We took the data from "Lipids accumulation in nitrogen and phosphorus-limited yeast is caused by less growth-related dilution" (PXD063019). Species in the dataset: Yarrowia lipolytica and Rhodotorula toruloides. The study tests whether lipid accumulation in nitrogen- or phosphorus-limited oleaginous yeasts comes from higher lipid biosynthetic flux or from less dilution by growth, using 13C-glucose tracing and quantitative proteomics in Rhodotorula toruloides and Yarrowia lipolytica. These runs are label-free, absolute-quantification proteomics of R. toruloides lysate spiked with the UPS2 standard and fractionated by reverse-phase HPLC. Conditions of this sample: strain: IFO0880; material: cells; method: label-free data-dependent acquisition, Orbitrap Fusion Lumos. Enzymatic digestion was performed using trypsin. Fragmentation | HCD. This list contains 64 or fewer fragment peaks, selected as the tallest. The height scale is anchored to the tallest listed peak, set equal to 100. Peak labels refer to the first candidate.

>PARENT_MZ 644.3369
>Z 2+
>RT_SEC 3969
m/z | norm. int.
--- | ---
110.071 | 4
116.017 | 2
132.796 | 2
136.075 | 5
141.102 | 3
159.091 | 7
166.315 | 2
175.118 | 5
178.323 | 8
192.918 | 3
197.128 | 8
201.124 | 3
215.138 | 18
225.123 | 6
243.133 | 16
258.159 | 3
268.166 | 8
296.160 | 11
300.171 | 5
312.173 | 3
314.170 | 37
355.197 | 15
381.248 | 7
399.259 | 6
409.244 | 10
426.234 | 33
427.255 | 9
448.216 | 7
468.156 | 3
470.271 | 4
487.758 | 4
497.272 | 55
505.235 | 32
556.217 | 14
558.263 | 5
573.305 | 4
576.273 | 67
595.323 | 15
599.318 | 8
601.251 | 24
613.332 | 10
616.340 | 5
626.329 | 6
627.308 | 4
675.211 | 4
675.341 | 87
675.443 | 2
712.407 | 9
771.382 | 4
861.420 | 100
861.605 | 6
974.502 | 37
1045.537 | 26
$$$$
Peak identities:
175.12,y1
448.22,y4
505.24,y5
576.27,y6
675.34,y7
861.42,y8
974.50,y9
487.76,y9++
1045.54,y10
243.13,b2
314.17,b3
427.26,b4
613.33,b5
712.41,b6
558.26,y6-H2O
225.12,b2-H2O
296.16,b3-H2O
409.24,b4-H2O
595.32,b5-H2O
215.14,a2
399.26,a4
300.17,int LW
159.09,immonium W
Hits:
  ELALWVAGGSER (99%)
Calculated monoisotopic mass: 1286.6619 Da | Error: -2.1 ppm | Explained intensity: 68% | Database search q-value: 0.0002 | Precursor neutral mass: 1286.659 Da | Order not fixed by the main ion series: E1-L2, G9-E11